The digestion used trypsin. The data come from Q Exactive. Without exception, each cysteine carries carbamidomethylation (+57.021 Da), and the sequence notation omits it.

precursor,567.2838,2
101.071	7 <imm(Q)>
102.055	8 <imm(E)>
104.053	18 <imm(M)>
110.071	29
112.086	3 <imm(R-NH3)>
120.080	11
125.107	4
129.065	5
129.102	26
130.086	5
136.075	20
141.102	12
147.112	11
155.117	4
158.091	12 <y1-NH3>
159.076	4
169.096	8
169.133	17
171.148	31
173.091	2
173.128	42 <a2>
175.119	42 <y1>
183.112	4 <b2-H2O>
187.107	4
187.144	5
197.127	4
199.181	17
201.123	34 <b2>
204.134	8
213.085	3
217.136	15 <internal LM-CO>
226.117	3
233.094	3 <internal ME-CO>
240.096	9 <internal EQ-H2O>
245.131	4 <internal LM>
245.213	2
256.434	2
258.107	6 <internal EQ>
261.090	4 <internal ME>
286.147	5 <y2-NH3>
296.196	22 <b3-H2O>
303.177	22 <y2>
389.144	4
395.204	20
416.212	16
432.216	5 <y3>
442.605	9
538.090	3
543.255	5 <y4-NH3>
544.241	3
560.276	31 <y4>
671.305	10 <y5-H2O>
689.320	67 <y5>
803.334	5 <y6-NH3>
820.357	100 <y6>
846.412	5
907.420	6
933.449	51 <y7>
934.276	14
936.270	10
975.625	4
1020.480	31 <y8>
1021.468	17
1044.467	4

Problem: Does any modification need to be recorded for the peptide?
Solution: Negative.

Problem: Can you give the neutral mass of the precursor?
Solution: With 1.00728 as the proton mass, (m/z − 1.00728) × 2 = 1132.553 Da.

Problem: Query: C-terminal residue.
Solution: R (arginine).

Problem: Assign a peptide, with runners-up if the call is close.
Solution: LSLMEQEQR, probability 99%

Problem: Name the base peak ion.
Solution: Identity of m/z 820.357: y6 - the last 6 residues (MEQEQR), charge 1+.

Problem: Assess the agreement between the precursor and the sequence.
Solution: Computed m/z 567.2846, giving -1.4 ppm error.

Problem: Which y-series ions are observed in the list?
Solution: y1, y2, y3, y4, y5, y6, y7 and y8.

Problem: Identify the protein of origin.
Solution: Efflux transporter, RND family, MFP subunit (HMPREF9195_01036, A0AA87NSP7, Treponema medium), residues 131 to 139.